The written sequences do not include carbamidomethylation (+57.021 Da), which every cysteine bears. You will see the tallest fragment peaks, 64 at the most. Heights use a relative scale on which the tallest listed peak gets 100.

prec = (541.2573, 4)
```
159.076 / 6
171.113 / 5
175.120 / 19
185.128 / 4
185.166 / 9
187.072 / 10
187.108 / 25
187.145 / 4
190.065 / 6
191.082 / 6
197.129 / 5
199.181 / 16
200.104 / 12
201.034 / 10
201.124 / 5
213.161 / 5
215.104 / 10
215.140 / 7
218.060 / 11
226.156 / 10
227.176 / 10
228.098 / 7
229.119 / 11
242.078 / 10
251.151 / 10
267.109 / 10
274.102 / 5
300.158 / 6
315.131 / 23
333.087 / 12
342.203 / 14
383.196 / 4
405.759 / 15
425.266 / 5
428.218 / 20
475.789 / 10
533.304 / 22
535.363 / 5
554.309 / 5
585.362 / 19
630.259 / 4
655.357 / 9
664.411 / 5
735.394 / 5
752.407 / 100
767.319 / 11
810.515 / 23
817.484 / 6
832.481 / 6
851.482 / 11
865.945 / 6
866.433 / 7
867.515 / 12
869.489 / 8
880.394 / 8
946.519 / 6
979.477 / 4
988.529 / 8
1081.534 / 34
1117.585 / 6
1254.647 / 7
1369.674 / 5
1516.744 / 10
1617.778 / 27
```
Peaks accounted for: y1 +R 175.120, y3 +HL 425.266, y4 +E 554.309, y5 +T 655.357, y6 +P 752.407, y7 +V 851.482, y8 +H 988.529, y9 +E 1117.585, y10 +H 1254.647, y11 +D 1369.674, y12 +F 1516.744, y13 +T 1617.778, y14^2 +I 865.945, b2 +GC 218.060, b3 +D 333.087, y6-NH3 735.394, a2 190.065
Possible identities:
#1 GCDVITFDHEHVPTEHLR	very strong
Modifications: only the fixed ones | Chemical formula: C93H140N28O30S | Theoretical neutral mass: 2161.0011 Da | Intensity explained: 34% | Bonds covered: 15 of 17 | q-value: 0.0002 | Species: Streptomyces rimosus | Observed mass: 2161.000 Da | Residues whose order the peaks leave open: G1-C2, H16-L17

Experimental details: Sampled organism(s): Streptomyces rimosus subsp. rimosus. Sample details: material: cells. Digestion of the proteins employed trypsin. The measurements were made on Q Exactive HF. The peak lists were processed by MaxQuant, which moves fragments of known charge to their 1+ m/z.